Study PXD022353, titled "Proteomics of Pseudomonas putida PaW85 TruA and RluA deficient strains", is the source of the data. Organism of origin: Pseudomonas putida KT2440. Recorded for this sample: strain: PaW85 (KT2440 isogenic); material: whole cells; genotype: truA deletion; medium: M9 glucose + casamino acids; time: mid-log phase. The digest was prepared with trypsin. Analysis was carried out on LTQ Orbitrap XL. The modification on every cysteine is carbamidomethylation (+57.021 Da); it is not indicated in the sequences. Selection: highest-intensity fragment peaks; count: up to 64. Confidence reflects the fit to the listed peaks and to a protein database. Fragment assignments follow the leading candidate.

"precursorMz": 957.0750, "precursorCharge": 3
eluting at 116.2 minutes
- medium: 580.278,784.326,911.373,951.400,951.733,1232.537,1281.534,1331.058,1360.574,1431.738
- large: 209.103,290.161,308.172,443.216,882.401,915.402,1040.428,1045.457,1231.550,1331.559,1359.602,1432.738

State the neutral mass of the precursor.
The expression (m/z − 1.00728) × 3 evaluates to 2868.203 Da.

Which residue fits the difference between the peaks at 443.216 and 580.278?
For a gap of 137.062, the match is histidine (H), with residue mass 137.059.

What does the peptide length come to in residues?
A total of 23 residues.

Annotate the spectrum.
209.103: b2; 290.161: b3-H2O; 308.172: b3; 443.216: y3; 580.278: y4; 784.326: b13 2+; 882.401: y7; 915.402: y15 2+; 951.400: prec-NH3 3+; 951.733: prec-NH3 3+ M+1; 1040.428: b8; 1045.457: y8; 1231.550: y9; 1281.534: y20 2+; 1331.058: y21 2+; 1331.559: y21 2+ M+1; 1359.602: y11

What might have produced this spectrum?
HAVWCQEEPMNQGAWYSSQHHMR
Match confidence: high, 99%
Next best: -

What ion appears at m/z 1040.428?
What appears at m/z 1040.428 is b8, namely the first 8 residues (HAVWCQEE), charge 1+.

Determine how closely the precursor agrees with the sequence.
Since the calculated m/z is 957.0762, the error works out to -1.2 ppm.

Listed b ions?
b2, b3, b8 and b13.

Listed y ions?
y3, y4, y7, y8, y9, y11, y15, y20 and y21.